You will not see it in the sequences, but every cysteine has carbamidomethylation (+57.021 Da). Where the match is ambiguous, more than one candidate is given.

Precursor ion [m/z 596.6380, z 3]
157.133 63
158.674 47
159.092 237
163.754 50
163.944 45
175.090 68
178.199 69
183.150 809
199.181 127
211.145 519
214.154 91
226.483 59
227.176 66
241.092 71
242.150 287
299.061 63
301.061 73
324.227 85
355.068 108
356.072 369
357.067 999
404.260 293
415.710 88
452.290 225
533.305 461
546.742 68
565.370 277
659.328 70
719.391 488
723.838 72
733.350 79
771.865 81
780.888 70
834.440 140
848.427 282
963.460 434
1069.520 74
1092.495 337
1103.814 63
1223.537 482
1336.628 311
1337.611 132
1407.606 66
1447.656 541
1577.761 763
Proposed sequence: PLLQLMEDEWETRK
Estimated probability: 99%
Could also be: none in contention
Modified residues: none
Monoisotopic mass: 1786.8924 Da
Explained intensity: 73%
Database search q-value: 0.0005
Precursor neutral mass: 1786.892 Da
Annotated peaks: imm W (159.092) | a2 (183.150) | LL-CO internal (199.181) | b2 (211.145) | LQ-CO internal (214.154) | LL internal (227.176) | LQ internal (242.150) | b3 (324.227) | y3 (404.260) | y6-H2O 2+ (415.710) | b4 (452.290) | y4 (533.305) | y8 2+ (546.742) | b5 (565.370) | y5 (719.391) | y11-H2O 2+ (723.838) | y6 (848.427) | y7 (963.460) | b9 (1069.520) | y8 (1092.495) | y9 (1223.537) | y10 (1336.628) | y11-NH3 (1447.656) | y12 (1577.761)

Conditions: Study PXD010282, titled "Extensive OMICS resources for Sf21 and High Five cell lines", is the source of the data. Organisms in this study: Spodoptera frugiperda and Trichoplusia ni. Conditions of this sample: strain: High Five; material: cells; extract: tryptic peptides, high pH reversed-phase prefractionated; method: MaxQuant Andromeda peak list, HCD FTMS. The digestion used trypsin. Note that fragments of known charge are reported as if singly charged.